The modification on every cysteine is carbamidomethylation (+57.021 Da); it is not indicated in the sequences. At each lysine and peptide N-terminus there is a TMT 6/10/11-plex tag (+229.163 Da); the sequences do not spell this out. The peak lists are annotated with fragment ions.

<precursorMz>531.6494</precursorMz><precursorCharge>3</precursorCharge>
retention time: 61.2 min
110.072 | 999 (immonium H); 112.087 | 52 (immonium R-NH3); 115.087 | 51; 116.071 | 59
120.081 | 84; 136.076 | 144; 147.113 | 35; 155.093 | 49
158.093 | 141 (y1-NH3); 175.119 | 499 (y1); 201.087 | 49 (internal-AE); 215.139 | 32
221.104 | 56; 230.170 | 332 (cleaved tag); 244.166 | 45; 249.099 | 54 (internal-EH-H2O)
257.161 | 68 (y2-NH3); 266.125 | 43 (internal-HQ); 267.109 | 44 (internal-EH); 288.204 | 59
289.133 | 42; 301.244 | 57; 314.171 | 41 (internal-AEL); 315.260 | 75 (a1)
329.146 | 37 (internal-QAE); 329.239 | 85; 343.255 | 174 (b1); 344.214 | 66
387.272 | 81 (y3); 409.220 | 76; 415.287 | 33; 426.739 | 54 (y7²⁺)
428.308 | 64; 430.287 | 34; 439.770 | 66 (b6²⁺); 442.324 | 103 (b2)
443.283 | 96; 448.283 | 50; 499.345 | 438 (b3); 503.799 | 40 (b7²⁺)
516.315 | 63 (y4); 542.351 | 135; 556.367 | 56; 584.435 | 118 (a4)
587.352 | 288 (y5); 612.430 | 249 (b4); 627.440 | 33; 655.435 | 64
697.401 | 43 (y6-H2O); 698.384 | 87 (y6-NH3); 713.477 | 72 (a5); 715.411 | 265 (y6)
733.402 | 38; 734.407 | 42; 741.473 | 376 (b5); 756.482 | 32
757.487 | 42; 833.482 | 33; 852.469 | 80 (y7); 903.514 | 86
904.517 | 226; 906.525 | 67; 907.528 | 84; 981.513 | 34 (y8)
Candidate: IVGIEHQAELVR
Certainty: 99%
Other possibilities: none
Modifications: only the fixed ones
Chemical formula: C68[13C]4H122N19[15N]O20
Calculated mass: 1591.9249 Da
Mass error: +0.9 ppm
Source protein: Protein-L-isoaspartate(D-aspartate) O-methyltransferase (Pcmt, Q27869)
Protein's organism: Drosophila melanogaster
Residues the ladder does not order: L10-V11

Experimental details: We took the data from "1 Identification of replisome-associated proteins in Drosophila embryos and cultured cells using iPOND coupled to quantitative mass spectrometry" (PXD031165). The biological material was derived from Drosophila melanogaster. Sample details: extract: iPOND streptavidin pull-down of EdU-labelled nascent chromatin; multiplexed conditions: EdU pulse and thymidine chase replicates. Peptides were produced with trypsin as the protease. Fragmentation was done with HCD.